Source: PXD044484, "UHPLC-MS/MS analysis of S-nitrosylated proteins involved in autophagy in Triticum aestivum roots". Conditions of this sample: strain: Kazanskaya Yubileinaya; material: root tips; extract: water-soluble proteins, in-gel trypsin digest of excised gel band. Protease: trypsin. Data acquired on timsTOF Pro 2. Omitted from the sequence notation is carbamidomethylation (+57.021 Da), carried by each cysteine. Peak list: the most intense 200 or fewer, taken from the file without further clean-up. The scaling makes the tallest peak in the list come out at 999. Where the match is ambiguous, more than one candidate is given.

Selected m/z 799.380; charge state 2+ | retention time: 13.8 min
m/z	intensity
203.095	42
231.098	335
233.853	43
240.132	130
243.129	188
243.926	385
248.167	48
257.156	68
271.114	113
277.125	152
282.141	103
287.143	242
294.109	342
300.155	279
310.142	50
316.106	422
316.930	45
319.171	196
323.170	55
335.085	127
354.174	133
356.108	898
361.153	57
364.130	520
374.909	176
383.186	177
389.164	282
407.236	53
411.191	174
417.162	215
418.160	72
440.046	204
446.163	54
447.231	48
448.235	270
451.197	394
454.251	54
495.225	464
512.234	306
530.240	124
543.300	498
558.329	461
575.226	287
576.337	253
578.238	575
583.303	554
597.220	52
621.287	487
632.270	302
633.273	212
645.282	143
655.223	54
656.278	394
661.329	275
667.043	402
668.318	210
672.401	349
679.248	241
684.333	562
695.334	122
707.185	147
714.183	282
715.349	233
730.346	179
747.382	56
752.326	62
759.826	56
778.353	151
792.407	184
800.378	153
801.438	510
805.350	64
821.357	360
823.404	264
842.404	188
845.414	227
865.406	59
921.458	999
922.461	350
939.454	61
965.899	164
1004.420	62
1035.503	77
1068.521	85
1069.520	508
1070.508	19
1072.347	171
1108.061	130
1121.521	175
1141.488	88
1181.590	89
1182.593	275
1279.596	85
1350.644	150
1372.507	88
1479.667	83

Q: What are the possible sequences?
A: TEGELFESEKEATK
Conf.: 99%

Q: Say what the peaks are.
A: 921.458 = y8, 684.333 = y12++, 558.329 = y5-H2O, 922.461 = y8 13C, 231.098 = b2, 512.234 = b5-H2O, 389.164 = a4, 300.155 = GEL internal, 448.235 = y4, 576.337 = y5, 417.162 = b4, 792.407 = y7, 1350.644 = y12-NH3, 530.240 = b5, 1181.590 = y10, 1068.521 = y9, 1479.667 = y13-NH3, 1004.420 = b9-H2O

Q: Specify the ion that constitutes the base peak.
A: It is y8 at m/z 921.458: the last 8 residues (ESEKEATK), charge 1+.